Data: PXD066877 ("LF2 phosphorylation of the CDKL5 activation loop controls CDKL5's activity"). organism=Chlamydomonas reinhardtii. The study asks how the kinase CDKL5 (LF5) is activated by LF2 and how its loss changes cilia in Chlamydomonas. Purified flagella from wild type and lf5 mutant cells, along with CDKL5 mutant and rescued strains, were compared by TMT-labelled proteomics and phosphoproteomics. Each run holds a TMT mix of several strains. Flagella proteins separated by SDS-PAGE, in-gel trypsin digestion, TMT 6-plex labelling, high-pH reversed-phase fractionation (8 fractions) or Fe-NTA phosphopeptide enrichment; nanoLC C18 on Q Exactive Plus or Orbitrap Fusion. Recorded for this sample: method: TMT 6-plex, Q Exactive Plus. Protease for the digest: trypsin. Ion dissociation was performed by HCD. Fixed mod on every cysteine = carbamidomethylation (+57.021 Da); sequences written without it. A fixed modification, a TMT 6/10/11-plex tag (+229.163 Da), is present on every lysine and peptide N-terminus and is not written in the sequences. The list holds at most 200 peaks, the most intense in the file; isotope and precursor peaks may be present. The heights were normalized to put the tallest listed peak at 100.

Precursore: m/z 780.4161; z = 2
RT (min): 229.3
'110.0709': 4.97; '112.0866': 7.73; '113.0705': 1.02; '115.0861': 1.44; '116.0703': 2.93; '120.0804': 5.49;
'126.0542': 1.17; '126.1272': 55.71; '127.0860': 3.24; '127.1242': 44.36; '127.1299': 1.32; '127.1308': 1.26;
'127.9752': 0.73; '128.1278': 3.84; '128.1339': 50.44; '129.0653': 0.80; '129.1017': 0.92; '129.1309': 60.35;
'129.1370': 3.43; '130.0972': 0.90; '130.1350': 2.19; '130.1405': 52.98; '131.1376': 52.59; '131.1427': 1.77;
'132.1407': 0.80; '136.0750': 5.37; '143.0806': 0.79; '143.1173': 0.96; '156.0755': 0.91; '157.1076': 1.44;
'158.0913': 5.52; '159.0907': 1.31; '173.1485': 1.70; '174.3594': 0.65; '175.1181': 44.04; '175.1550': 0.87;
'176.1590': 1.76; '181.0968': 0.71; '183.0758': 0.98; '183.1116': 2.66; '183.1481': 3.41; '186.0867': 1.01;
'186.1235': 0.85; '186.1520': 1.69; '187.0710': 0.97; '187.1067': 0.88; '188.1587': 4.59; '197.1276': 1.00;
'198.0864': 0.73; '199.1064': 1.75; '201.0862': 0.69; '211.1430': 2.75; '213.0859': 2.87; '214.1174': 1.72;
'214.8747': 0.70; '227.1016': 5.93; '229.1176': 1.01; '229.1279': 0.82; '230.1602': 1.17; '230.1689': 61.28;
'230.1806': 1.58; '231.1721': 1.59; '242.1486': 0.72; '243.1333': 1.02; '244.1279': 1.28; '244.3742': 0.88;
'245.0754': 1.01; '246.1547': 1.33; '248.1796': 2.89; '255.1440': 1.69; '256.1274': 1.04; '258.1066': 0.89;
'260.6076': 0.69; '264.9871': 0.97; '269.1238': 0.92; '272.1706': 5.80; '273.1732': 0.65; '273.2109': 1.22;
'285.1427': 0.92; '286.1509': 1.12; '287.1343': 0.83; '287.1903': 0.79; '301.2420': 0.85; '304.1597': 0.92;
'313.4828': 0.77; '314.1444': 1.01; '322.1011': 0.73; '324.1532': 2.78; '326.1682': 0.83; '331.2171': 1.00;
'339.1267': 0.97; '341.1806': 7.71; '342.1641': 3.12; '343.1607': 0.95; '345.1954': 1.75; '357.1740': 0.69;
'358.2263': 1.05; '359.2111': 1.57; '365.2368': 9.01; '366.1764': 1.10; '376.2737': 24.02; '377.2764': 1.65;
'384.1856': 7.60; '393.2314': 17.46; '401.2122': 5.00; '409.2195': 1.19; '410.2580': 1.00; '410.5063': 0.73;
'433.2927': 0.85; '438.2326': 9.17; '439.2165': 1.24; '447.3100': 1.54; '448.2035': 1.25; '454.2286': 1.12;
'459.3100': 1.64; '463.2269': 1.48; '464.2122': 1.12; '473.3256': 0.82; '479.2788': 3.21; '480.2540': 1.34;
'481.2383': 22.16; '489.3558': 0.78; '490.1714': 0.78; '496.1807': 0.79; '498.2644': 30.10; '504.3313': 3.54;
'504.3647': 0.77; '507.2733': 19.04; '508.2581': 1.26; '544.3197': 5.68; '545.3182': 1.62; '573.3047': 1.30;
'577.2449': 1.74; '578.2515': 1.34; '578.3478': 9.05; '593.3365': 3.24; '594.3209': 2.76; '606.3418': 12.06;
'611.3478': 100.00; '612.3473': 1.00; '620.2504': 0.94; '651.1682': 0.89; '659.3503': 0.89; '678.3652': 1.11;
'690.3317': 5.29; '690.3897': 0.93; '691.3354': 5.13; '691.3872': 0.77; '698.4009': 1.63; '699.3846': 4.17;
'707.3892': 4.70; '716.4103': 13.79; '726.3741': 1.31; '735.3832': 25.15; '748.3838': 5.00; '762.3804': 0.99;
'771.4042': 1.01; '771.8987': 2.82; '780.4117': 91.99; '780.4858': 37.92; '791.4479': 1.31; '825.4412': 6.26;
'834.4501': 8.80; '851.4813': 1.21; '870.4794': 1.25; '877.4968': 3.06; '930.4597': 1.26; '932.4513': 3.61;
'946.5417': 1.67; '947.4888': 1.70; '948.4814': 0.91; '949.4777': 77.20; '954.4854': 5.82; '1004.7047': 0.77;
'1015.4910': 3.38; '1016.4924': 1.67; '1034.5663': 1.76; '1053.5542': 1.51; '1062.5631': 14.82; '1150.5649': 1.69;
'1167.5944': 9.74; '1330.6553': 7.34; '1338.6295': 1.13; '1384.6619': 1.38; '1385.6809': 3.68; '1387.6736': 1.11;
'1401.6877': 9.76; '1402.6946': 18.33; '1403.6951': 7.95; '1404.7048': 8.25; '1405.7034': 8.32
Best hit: YNVEVDLPPER
Certainty: confident, 99%
Next best: none
Mods: only the fixed ones
Calculated monoisotopic mass: 1558.8194 Da
Precursor error: -1.1 ppm
Explained intensity: 75%
Cleavages seen: 10 of 10
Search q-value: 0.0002
Protein: EF-hand domain-containing protein (CHLRE_03g178350v5, A0A2K3DXK0)
Protein's organism: Chlamydomonas reinhardtii
Neutral mass: 1558.818 Da
Stretches of unproven order: none
Fragment ions: 175.1181: y1; 304.1597: y2; 401.2122: y3; 498.2644: y4; 611.3478: y5; 726.3741: y6; 825.4412: y7; 954.4854: y8; 1053.5542: y9; 1167.5944: y10; 393.2314: b1; 507.2733: b2; 606.3418: b3; 735.3832: b4; 834.4501: b5; 949.4777: b6; 1062.5631: b7; 157.1076: y1-H2O; 158.0913: y1-NH3; 286.1509: y2-H2O; 287.1343: y2-NH3; 384.1856: y3-NH3; 480.2540: y4-H2O; 481.2383: y4-NH3; 593.3365: y5-H2O; 594.3209: y5-NH3; 1150.5649: y10-NH3; 932.4513: b6-NH3; 365.2368: a1; 479.2788: a2; 578.3478: a3; 707.3892: a4; 1034.5663: a7; 771.4042: prec-H2O²⁺; 771.8987: prec-NH3²⁺; 780.4117: prec²⁺; 183.1481: internal LP-CO; 186.1235: internal NV-CO; 199.1064: internal PE-CO; 211.1430: internal LP; 214.1174: internal NV; 227.1016: internal PE; 229.1176: internal VE; 324.1532: internal PPE; 326.1682: internal DLP; 343.1607: internal NVE; 112.0866: imm R-NH3; 136.0750: imm Y; 230.1689: whole tag; 126.1272: reporter; 127.1242: reporter; 127.1299: reporter; 127.1308: reporter; 128.1278: reporter; 128.1339: reporter; 129.1309: reporter; 129.1370: reporter; 130.1350: reporter; 130.1405: reporter; 131.1376: reporter; 131.1427: reporter; 132.1407: reporter+i; 231.1721: whole tag+i; 612.3473: y5+i